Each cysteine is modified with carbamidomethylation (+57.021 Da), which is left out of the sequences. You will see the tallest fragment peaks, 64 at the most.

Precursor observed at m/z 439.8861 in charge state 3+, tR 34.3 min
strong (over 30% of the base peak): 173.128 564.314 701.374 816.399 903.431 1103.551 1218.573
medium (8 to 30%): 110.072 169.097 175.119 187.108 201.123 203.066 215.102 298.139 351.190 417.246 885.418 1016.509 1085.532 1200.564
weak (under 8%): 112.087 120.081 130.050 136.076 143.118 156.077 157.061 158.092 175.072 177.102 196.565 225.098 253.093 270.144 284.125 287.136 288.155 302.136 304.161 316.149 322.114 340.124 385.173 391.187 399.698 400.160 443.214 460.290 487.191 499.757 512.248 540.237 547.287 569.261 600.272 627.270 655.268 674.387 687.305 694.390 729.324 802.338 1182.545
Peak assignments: 175.119 (y1+), 304.161 (y2+), 417.246 (y3+), 564.314 (y4+), 701.374 (y5+), 351.190 (y5++), 816.399 (y6+), 903.431 (y7+), 1016.509 (y8+), 1103.551 (y9+), 1218.573 (y10+), 215.102 (b2+), 302.136 (b3+), 158.092 (y1-NH3+), 287.136 (y2-NH3+), 547.287 (y4-NH3+), 399.698 (y6-H2O++), 885.418 (y7-H2O+), 443.214 (y7-H2O++), 499.757 (y8-H2O++), 1085.532 (y9-H2O+), 1200.564 (y10-H2O+), 284.125 (b3-H2O+), 187.108 (a2+), 173.128 (internal SL-CO), 175.072 (internal DS-CO), 201.123 (internal SL), 203.066 (internal DS), 225.098 (internal DH-CO), 253.093 (internal DH), 270.144 (internal SLS-H2O), 288.155 (internal SLS), 298.139 (internal DSL-H2O), 316.149 (internal DSL), 322.114 (internal SDH-H2O), 340.124 (internal SDH), 400.160 (internal DHF), 487.191 (internal SDHF), 110.072 (immonium H), 112.087 (immonium R-NH3), 120.081 (immonium F)
Peptide: VDSLSDHFIER
Estimated confidence: 0.99
Chemical formula: C57H88N16O20
Calculated mass: 1316.6361 Da
Mass error: +0.3 ppm
Explained intensity: 90%
Bonds covered: 10 of 10
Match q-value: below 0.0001
Protein match: Peptidase M20 dimerisation domain-containing protein (SMACR_06937, A0A8S8ZS56)
Residues: 69-79
Organism: Sordaria macrospora
Neutral mass: 1316.636 Da
Residues the ladder does not order: none

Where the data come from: Sample from Sordaria macrospora. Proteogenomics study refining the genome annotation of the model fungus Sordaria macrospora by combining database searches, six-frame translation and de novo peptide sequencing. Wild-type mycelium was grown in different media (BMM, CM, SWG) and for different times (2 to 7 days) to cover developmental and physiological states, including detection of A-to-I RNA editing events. The protease used was trypsin.